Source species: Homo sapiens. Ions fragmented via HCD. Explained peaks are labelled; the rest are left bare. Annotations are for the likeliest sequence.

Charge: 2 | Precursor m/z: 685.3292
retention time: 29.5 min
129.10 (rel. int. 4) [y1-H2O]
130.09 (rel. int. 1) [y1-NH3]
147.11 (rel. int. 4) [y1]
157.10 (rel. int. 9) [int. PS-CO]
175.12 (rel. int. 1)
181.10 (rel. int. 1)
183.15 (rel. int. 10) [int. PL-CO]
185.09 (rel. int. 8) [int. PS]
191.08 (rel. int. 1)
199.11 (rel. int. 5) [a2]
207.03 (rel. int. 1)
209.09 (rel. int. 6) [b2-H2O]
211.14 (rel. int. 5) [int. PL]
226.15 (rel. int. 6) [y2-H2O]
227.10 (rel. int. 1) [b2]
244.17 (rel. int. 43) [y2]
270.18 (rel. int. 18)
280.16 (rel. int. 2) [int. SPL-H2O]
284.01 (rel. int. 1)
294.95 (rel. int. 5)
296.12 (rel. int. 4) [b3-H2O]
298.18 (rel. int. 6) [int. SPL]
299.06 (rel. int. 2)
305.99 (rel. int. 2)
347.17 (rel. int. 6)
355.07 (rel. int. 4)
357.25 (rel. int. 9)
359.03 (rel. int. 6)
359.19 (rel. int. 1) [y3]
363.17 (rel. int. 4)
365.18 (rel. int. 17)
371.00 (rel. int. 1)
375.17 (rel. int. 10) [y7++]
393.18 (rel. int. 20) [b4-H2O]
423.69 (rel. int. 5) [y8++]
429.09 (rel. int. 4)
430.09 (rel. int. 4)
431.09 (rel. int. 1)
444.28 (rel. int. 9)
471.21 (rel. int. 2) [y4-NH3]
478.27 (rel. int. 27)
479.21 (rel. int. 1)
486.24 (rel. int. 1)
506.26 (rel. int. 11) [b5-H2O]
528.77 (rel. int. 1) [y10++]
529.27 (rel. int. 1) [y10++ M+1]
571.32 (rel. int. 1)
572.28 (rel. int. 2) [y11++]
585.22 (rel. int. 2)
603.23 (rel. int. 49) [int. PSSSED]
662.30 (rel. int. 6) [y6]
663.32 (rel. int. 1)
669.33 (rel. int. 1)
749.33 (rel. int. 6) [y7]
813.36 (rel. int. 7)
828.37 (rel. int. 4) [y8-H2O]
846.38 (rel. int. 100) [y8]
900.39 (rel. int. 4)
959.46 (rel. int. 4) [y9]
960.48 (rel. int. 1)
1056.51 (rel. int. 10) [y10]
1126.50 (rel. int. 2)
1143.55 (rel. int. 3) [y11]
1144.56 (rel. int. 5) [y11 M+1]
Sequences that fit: {"EPSPLPSSSEDPK": 0.99}
Molecular formula: C58H92N14O24
Precursor error: +2.2 ppm
Bonds covered: 9 of 12
Source protein: Rho GTPase-activating protein 22 (ARHGAP22, Q7Z5H3)
Measured neutral mass: 1368.644 Da